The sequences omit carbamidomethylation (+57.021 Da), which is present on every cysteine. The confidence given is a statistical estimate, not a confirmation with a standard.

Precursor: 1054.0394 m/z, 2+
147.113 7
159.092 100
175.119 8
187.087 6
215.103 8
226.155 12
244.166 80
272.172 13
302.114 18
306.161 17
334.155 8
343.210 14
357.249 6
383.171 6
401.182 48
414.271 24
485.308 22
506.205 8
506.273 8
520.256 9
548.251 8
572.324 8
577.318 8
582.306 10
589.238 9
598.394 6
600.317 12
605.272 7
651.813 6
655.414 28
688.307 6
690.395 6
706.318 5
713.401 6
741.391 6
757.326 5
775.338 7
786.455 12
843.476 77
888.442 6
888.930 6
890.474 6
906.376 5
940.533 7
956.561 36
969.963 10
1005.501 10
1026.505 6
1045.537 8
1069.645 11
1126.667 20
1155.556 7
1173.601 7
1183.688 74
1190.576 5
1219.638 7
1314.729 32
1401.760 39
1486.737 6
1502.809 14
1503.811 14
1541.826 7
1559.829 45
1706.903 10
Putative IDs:
1. VDWFGTSMGGLIGMGLAGLPK	0.99
PTMs: none
Formula: C96H151N23O26S2
Precursor error: +0.0 ppm
Measured neutral mass: 2106.064 Da
Peak identities:
147.11  y1
244.17  y2
357.25  y3
414.27  y4
485.31  y5
598.39  y6
655.41  y7
786.46  y8
843.48  y9
956.56  y10
1069.65  y11
1126.67  y12
1183.69  y13
1314.73  y14
1401.76  y15
1502.81  y16
1559.83  y17
1706.90  y18
215.10  b2
401.18  b3
548.25  b4
605.27  b5
706.32  b6
226.16  y2-H2O
1541.83  y17-H2O
383.17  b3-H2O
688.31  b6-H2O
775.34  b7-H2O
906.38  b8-H2O
520.26  a4
302.11  internal DW
306.16  internal WF-CO
334.16  internal WF
506.21  internal DWFG
159.09  imm. W
1503.81  y16 M+1
Looks chimeric with: LRENLDYHNFMLTQYLGAEAVDFQQTLDEALAYAPR (4+), giving y1 175.12, y2 272.17, y3 343.21, y4 506.27, y6 690.40, b6 741.39, y8 890.47, y9 1005.50, b9 1155.56, y11 1219.64

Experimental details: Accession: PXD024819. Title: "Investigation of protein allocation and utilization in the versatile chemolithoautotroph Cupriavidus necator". The sample was sourced from Cupriavidus necator H16. Bead-beating lysis in urea/TEAB, DTT reduction, chloroacetamide alkylation, Lys-C and trypsin digestion, SPE cleanup; nanoLC C18 (50 cm) 90 min gradient on Q Exactive HF, data-dependent top-8 acquisition, label-free. The sample: strain: H16 (DSM 428); genome: GCA_000009285.2; material: whole cells; setting: chemostat steady state; medium: minimal medium, ammonium limitation (fructose carbon source); dilution rate: 0.20 per hour. The digestion used trypsin. Instrument: Q Exactive HF (fragmentation by HCD).